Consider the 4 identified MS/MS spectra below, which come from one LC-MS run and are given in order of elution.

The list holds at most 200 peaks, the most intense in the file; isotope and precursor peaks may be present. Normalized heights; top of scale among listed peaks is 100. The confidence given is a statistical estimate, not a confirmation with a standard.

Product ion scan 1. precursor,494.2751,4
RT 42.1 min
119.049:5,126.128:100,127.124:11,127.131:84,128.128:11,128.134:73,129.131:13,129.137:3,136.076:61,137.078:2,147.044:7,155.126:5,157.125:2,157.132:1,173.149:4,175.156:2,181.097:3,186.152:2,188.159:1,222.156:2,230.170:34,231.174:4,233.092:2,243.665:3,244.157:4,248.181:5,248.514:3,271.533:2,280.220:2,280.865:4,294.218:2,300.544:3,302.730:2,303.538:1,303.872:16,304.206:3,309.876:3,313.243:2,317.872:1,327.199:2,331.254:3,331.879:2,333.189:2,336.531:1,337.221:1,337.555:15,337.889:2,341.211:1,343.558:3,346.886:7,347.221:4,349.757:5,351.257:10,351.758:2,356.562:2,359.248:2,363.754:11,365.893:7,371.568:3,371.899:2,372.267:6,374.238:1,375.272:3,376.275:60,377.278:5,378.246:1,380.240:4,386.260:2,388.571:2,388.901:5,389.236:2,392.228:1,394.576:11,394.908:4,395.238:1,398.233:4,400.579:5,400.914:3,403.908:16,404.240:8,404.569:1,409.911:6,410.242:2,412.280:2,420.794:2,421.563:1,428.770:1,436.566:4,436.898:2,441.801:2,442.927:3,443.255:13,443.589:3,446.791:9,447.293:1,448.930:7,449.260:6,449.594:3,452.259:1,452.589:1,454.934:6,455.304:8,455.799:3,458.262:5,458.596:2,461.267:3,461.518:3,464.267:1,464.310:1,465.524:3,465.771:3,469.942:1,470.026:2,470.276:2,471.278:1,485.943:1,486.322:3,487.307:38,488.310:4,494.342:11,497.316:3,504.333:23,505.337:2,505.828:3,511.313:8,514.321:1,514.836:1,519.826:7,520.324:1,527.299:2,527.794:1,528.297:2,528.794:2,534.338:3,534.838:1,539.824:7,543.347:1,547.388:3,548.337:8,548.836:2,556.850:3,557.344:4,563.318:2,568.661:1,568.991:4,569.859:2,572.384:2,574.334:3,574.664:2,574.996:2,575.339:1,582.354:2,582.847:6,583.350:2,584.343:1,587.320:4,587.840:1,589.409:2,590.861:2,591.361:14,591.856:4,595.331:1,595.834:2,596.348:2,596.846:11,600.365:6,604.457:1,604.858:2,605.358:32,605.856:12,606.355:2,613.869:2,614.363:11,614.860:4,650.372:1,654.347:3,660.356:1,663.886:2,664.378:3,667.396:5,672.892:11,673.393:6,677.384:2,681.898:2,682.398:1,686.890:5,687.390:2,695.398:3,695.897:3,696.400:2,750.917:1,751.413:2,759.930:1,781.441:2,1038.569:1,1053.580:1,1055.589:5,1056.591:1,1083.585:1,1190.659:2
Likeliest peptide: (tmt)-K(tmt)RPS(ph)EGNYQK(tmt) [near certain]
Modified residues: a TMT 6/10/11-plex tag on the N-terminus, a TMT 6/10/11-plex tag on K1, phosphorylation on S4 and a TMT 6/10/11-plex tag on K10; Source protein: F-box/WD repeat-containing protein 11 (FBXW11, Q9UKB1); Measured neutral mass: 1973.071 Da
Ion assignments: reporter ion (126.13); reporter ion (127.12); reporter ion (127.13); reporter ion (128.13); reporter ion (128.13); reporter ion (129.13); reporter ion (129.14); imm Y (136.08); imm Y iso1 (137.08); tag ion (230.17); tag ion iso1 (231.17); y_2-NH3++ (244.16); b_3+++ (280.87); b_1++ (294.22); b_4+++ (336.53); y_1-NH3 (359.25); b_2-NH3++ (363.75); b_2++ (372.27); y_1 (376.28); y_1 iso1 (377.28); b_3-NH3++ (412.28); b_3++ (420.79); b_7+++ (436.57); b_7+++ iso1 (436.90); b_4-H3PO4++ (455.30); y_2-H2O (486.32); y_2-NH3 (487.31); y_2-NH3 iso1 (488.31); y_2 (504.33); y_2 iso1 (505.34); b_5-H3PO4++ (519.83); b_5-H3PO4++ iso1 (520.32); b_6-H3PO4++ (548.34); b_6-H3PO4++ iso1 (548.84); b_7-H3PO4++ (605.36); b_7-H3PO4++ iso1 (605.86); b_7-H3PO4++ iso2 (606.36); y_3-NH3 (650.37); b_7++ (654.35); y_3 (667.40); b_8-H3PO4++ (686.89); b_8-H3PO4++ iso1 (687.39); b_9-H3PO4++ (750.92); b_9-H3PO4++ iso1 (751.41); y_4 (781.44)

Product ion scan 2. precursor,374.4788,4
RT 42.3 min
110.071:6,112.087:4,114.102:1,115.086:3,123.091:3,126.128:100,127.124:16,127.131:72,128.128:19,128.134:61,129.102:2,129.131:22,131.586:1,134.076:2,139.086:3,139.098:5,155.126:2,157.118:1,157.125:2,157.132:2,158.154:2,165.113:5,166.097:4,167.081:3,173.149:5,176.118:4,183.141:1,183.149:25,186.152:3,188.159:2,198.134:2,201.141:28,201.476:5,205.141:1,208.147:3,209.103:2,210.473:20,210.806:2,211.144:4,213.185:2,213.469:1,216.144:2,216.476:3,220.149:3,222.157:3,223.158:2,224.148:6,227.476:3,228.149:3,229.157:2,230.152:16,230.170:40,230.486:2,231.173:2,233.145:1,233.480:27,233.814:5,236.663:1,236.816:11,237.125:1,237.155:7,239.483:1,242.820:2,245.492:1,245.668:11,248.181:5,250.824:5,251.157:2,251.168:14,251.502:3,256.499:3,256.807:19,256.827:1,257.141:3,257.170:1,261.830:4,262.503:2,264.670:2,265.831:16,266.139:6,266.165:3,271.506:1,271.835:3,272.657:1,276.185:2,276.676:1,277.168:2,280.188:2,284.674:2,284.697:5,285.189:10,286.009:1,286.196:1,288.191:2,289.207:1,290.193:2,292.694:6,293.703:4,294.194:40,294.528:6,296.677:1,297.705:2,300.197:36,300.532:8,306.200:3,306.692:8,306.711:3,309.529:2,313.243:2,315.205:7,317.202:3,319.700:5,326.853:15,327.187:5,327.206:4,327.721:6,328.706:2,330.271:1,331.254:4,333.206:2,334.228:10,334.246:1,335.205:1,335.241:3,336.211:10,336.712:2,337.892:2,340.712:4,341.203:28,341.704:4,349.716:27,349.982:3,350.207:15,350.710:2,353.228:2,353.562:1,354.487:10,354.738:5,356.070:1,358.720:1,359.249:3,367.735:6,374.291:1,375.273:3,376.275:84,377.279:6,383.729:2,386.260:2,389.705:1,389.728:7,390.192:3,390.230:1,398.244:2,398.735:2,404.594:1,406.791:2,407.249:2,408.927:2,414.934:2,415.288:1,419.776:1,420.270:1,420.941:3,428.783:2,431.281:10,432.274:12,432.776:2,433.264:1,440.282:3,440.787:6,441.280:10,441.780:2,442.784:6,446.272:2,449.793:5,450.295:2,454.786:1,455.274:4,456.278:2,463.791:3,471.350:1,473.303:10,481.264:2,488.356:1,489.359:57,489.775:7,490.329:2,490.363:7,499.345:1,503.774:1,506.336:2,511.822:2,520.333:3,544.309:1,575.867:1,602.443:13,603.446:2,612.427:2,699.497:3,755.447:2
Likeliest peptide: (tmt)-SRRS(ph)PLLK(tmt) [near certain]
Modified residues: a TMT 6/10/11-plex tag on the N-terminus, phosphorylation on S4 and a TMT 6/10/11-plex tag on K8; Source protein: Kinesin-like protein KIF20A (KIF20A, O95235); Measured neutral mass: 1493.886 Da
Ion assignments: imm R-NH3 (112.09); reporter ion (126.13); reporter ion (127.12); reporter ion (127.13); reporter ion (128.13); reporter ion (128.13); reporter ion (129.13); b_3+++ (210.47); b_3+++ iso1 (210.81); b_2-H2O++ (228.15); tag ion (230.17); tag ion iso1 (231.17); b_2++ (237.16); b_4+++ (266.14); a_1 (289.21); b_3-H2O++ (306.20); b_3-NH3++ (306.69); b_3++ (315.21); b_1 (317.20); b_4-H3PO4++ (349.72); prec-H3PO4++++ (349.98); y_1-NH3 (359.25); y_1 (376.28); y_1 iso1 (377.28); b_4-NH3++ (390.19); b_5-H3PO4++ (398.24); b_6-H3PO4++ (454.79); y_2-H2O (471.35); b_2 (473.30); y_2 (489.36); y_2 iso1 (490.36); b_6++ (503.77); y_3 (602.44); y_3 iso1 (603.45); y_4 (699.50)

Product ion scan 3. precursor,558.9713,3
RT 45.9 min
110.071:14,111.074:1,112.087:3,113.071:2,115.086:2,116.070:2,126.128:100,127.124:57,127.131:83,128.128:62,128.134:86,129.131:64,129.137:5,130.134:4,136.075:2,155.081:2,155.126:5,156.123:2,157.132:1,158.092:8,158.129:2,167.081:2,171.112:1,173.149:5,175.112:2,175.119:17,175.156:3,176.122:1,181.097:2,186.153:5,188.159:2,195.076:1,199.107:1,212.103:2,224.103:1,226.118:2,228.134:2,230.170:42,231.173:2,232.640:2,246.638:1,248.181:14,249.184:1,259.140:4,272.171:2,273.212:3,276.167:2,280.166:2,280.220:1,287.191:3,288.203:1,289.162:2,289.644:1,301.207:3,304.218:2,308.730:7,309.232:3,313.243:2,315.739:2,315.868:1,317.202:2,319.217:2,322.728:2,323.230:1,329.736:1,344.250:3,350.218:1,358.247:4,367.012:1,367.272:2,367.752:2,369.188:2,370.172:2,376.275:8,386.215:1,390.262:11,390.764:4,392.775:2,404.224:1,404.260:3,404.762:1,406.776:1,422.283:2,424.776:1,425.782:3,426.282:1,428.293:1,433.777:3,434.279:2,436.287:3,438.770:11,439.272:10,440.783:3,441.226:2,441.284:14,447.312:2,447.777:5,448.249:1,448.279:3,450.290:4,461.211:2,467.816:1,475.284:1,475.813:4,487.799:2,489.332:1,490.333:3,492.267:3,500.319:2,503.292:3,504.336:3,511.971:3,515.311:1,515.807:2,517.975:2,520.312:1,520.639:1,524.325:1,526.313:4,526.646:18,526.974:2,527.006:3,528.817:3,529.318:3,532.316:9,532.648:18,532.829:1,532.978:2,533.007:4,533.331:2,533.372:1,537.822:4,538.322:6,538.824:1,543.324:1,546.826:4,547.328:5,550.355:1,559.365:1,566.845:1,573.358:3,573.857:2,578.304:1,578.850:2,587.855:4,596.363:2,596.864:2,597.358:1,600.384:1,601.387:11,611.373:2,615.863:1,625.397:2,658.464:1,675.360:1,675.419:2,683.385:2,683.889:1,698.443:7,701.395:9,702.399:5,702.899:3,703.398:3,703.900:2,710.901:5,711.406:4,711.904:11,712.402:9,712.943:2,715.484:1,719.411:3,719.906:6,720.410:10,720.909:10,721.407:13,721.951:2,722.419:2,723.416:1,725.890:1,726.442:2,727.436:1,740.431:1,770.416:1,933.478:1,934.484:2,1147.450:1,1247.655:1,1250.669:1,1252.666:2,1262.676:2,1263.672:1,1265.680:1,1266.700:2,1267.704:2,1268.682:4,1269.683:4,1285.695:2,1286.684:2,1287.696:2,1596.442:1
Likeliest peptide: (tmt)-GK(tmt)YS(ph)PTVQTR [near certain]
Modified residues: a TMT 6/10/11-plex tag on the N-terminus, a TMT 6/10/11-plex tag on K2 and phosphorylation on S4; Source protein: Periplakin (PPL, O60437); Measured neutral mass: 1673.892 Da
Ion assignments: imm R-NH3 (112.09); reporter ion (126.13); reporter ion (127.12); reporter ion (127.13); reporter ion (128.13); reporter ion (128.13); reporter ion (129.13); reporter ion (129.14); reporter ion (130.13); imm Y (136.08); y_1-NH3 (158.09); y_1 (175.12); y_1 iso1 (176.12); tag ion (230.17); tag ion iso1 (231.17); y_2-NH3 (259.14); y_2 (276.17); b_1 (287.19); b_2++ (322.73); b_2++ iso1 (323.23); y_3-H2O (386.22); y_3 (404.22); b_3++ (404.26); b_3++ iso1 (404.76); b_4-H3PO4++ (438.77); b_4-H3PO4++ iso1 (439.27); y_4 (503.29); prec-H3PO4+++ (526.31); b_6-H3PO4++ (537.82); b_6-H3PO4++ iso1 (538.32); b_6-H3PO4++ iso2 (538.82); y_6-H2O (683.39); y_6 (701.40); y_6 iso1 (702.40); y_6 iso2 (703.40); y_7-H3PO4 (770.42); y_8-H3PO4 (933.48)

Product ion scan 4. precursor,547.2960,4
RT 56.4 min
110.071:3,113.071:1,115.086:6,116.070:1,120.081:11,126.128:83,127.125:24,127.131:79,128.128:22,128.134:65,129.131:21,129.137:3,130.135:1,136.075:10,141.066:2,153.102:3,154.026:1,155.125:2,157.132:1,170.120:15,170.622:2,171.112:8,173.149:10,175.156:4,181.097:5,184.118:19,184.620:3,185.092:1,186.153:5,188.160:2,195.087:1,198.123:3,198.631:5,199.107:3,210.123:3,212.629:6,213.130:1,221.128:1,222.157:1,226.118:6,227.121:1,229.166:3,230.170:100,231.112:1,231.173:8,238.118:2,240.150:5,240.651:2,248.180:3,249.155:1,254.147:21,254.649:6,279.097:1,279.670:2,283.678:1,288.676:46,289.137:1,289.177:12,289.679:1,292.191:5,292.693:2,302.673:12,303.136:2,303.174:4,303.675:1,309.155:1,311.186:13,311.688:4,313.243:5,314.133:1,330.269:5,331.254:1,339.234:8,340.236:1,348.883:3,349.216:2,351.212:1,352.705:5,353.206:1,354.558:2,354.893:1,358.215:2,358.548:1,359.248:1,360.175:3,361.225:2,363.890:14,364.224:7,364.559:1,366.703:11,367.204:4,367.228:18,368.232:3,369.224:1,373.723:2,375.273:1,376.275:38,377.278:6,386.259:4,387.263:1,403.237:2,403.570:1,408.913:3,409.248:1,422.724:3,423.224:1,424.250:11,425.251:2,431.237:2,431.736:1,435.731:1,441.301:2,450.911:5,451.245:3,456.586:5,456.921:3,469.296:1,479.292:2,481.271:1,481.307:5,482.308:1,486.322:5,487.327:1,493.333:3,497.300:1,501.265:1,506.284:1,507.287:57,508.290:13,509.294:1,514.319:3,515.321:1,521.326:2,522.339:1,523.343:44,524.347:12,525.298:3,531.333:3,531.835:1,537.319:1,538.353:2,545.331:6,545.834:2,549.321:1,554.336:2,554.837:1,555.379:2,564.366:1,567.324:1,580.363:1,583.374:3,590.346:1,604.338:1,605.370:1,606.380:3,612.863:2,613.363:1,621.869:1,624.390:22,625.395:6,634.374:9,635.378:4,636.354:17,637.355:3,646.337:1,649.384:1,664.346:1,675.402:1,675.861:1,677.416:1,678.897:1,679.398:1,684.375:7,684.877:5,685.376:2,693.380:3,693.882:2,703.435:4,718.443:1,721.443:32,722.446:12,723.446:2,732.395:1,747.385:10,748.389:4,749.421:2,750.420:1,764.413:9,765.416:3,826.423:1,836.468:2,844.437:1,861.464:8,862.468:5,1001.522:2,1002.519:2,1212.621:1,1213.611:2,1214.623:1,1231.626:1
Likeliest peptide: (tmt)-HGT(ph)PQK(tmt)YDPTFK(tmt) [near certain]
Modified residues: a TMT 6/10/11-plex tag on the N-terminus, phosphorylation on T3, a TMT 6/10/11-plex tag on K6 and a TMT 6/10/11-plex tag on K12; Source protein: Choline transporter-like protein 2 (SLC44A2, Q8IWA5); Measured neutral mass: 2185.155 Da
Ion assignments: imm H (110.07); imm F (120.08); reporter ion (126.13); reporter ion (127.13); reporter ion (127.13); reporter ion (128.13); reporter ion (128.13); reporter ion (129.13); reporter ion (129.14); reporter ion (130.14); imm Y (136.08); internal PT-CO (171.11); internal PT-H2O (181.10); b_1++ (184.12); b_1++ iso1 (184.62); internal PQ-CO (198.12); internal PT (199.11); b_2++ (212.63); b_2++ iso1 (213.13); internal PQ (226.12); internal PQ iso1 (227.12); tag ion (230.17); tag ion iso1 (231.17); b_3-H3PO4++ (254.15); b_3-H3PO4++ iso1 (254.65); internal YD (279.10); b_4-H3PO4++ (302.67); b_3++ (303.14); b_4-H3PO4++ iso1 (303.17); b_4-H3PO4++ iso2 (303.68); internal DPT (314.13); a_1 (339.23); a_1 iso1 (340.24); y_1-NH3 (359.25); y_4++ (361.23); b_5-H3PO4++ (366.70); b_5-H3PO4++ iso1 (367.20); b_1 (367.23); b_1 iso1 (368.23); y_1 (376.28); y_1 iso1 (377.28); b_2 (424.25); b_2 iso1 (425.25); internal QK(tmt) (486.32); internal QK(tmt) iso1 (487.33); internal K(tmt)Y-CO (493.33); b_3-H3PO4 (507.29); b_3-H3PO4 iso1 (508.29); b_3-H3PO4 iso2 (509.29); internal K(tmt)Y (521.33); y_2 (523.34); y_2 iso1 (524.35); b_6-H3PO4++ (545.33); b_6-H3PO4++ iso1 (545.83); internal PQK(tmt) (583.37); b_4-H3PO4 (604.34); y_3-H2O (606.38); y_3 (624.39); y_3 iso1 (625.40); internal K(tmt)YD (636.35); internal K(tmt)YD iso1 (637.36); internal QK(tmt)Y (649.38); y_7++ (678.90); y_7++ iso1 (679.40); b_8-H3PO4++ (684.38); b_8-H3PO4++ iso1 (684.88); b_8-H3PO4++ iso2 (685.38); y_4-H2O (703.44); y_4 (721.44); y_4 iso1 (722.45); y_4 iso2 (723.45); b_5-H3PO4 (732.40); internal QK(tmt)YD (764.41); internal QK(tmt)YD iso1 (765.42); y_5 (836.47); internal PQK(tmt)YD (861.46); internal PQK(tmt)YD iso1 (862.47)

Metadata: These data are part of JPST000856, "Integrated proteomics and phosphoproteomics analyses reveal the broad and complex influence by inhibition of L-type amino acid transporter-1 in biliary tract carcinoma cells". Sample source (organism): Homo sapiens. The sample: strain: HuCCT1; material: biliary tract cancer cells; extract: IMAC phosphopeptide enrichment. The enzyme used for digestion was trypsin. Instrument = Q Exactive.